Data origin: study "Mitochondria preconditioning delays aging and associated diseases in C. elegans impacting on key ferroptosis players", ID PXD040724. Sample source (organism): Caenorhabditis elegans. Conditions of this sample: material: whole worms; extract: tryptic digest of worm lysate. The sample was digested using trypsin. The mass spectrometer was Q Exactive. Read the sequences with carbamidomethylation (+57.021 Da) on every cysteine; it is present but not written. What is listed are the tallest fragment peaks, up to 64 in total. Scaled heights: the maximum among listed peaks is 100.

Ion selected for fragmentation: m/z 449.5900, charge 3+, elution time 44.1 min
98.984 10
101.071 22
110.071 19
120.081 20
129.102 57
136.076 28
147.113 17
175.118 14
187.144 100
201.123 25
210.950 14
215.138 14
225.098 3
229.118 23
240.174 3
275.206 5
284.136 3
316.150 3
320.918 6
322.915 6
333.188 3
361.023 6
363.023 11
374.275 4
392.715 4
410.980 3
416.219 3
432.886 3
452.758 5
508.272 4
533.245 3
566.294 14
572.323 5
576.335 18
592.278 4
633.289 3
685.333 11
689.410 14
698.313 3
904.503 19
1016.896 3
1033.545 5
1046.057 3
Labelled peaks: 147.113 is y1 +K | 275.206 is y2 +K | 374.275 is y3 +V | 576.335 is y5 +SD | 689.410 is y6 +L | 904.503 is y8 +SQ | 452.758 is y8++ | 1033.545 is y9 +E | 215.138 is b2 +TI | 129.102 is y1-H2O | 508.272 is y9-H2O++ | 187.144 is a2 | 316.150 is int VES | 101.071 is Imm-Q
Peptide: TIVESQLSDVKK (confidence 99%)
Elemental formula: C58H103N15O21
Calculated mass: 1345.7453 Da
Explained intensity: 53%
Source protein: Heat shock protein 110 (hsp-110, Q05036)
Species: Caenorhabditis elegans
Neutral mass: 1345.748 Da
Order not fixed by the main ion series: T1-I2, S5-Q6, S8-D9